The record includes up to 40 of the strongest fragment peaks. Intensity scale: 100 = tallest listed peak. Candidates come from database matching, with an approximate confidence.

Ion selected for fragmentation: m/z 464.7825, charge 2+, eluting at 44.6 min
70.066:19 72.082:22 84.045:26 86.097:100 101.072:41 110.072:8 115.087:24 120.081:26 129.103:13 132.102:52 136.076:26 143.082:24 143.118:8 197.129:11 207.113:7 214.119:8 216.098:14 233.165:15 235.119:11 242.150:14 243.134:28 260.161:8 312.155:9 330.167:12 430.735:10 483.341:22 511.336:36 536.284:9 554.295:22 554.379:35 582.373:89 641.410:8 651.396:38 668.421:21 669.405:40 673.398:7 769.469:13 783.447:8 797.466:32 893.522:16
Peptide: IRQIASQL
How sure: low
Next best: LARAVASQL (very low)
The evidence is split between these peptides.
Fragment annotation under the best match:
86.097	imm. L/I
582.373	b5
132.102	y1
101.072	imm. Q
669.405	b6
651.396	b6-H2O
511.336	b4
554.379	a5
797.466	b7
243.134	y2-NH3
84.045	imm. Q-NH3
483.341	a4
216.098	SQ internal
242.150	y2-H2O
769.469	a7
330.167	y3-NH3
641.410	a6
260.161	y2

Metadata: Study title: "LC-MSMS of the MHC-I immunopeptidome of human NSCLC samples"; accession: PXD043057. Sample source (organism): Homo sapiens. Sample conditions: material: lung tumor tissue; clinical group: non-small cell lung carcinoma; extract: MHC class I immunoprecipitation (W6/32), eluted peptides. Keep in mind that nobody digested this sample with a protease before measuring it. For these measurements the instrument was orbitrap.